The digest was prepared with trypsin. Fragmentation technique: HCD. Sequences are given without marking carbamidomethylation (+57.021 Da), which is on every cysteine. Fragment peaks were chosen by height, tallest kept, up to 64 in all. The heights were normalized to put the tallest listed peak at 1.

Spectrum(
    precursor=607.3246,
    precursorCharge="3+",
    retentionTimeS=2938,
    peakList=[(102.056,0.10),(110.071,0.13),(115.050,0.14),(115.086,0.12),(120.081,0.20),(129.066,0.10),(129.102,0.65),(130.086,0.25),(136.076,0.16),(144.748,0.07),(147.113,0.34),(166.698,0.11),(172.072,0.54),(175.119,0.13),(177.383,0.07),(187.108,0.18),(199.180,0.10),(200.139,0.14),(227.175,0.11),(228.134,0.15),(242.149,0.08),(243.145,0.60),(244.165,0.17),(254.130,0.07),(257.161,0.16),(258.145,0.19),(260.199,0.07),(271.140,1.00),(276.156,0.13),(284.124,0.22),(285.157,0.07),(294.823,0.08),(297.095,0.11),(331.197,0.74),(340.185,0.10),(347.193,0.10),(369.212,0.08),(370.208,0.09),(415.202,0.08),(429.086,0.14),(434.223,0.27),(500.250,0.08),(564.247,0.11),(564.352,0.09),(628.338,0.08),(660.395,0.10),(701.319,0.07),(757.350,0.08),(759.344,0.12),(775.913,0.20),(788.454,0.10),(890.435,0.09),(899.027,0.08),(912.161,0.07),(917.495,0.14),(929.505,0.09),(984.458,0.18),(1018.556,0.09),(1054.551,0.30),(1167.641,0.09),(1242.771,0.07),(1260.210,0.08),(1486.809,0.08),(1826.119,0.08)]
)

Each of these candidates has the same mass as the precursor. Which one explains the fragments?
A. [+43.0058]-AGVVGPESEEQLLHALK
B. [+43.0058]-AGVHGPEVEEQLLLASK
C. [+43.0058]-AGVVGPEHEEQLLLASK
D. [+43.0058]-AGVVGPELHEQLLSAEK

Candidate D. Compare the matched b and y ions: 7 for A, 4 for B, 6 for C and 13 for D.

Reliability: 99%
Fragment matches: 271.140: b3 | 129.102: y1-H2O | 243.145: a3 | 172.072: b2 | 147.113: y1 | 1054.551: y9 | 434.223: y4 | 130.086: y1-NH3 | 284.124: internal GPE | 258.145: y2-H2O | 917.495: y8 | 115.050: b1 | 110.071: imm. H | 276.156: y2 | 227.175: internal LL | 347.193: y3 | 660.395: y6 | 102.056: imm. E | 340.185: internal PEL | 199.180: internal LL-CO | 788.454: y7 | 370.208: b4 | 1167.641: y10 | 242.149: internal QL